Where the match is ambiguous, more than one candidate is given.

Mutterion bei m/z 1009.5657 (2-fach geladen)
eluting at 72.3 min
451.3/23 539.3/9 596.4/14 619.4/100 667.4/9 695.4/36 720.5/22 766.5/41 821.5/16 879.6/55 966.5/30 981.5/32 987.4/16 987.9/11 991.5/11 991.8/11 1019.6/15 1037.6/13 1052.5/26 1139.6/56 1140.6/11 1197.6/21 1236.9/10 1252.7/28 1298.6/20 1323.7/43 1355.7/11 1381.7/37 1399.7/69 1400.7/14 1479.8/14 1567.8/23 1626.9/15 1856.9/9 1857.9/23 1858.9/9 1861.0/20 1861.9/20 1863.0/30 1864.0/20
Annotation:
ion	m/z
y1	451.3
b2	539.3
b3	596.4
y3	619.4
a4	667.4
b4	695.4
y4	720.5
b5	766.5
y5	821.5
b6	879.6
b7	966.5
y6	981.5
b8-H2O	1019.6
b8	1037.6
y7	1052.5
y8	1139.6
y8 isotope	1140.6
b9	1197.6
y9	1252.7
b10	1298.6
y10	1323.7
b11-H2O	1381.7
b11	1399.7
b11 isotope	1400.7
y12	1479.8
b13	1567.8
y13	1626.9
Match: (tmtpro)-SFGVALSAC(cam)TTPAK(tmtpro) - 99%
Modifications: a TMTpro tag on the N-terminus, carbamidomethylation on C9 and a TMTpro tag on K14 | Mass error: +0.2 ppm | Explained intensity: 80% | Protein match: phosphoenolpyruvate--glycerone phosphotransferase (KY5_0811, A0A291Q277) | Protein positions: 186-199 | Neutral mass: 2017.117 Da | Order taken from the database: P12-A13

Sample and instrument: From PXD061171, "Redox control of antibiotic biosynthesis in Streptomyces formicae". The sample was prepared from Streptomyces formicae. Conditions of this sample: material: whole-cell biomass; medium: SFM agar; time: 5 days growth. Enzyme: trypsin. Spectra were acquired by CID fragmentation; the instrument was Orbitrap Eclipse. MS2 resolution: low (0.5 m/z tolerance).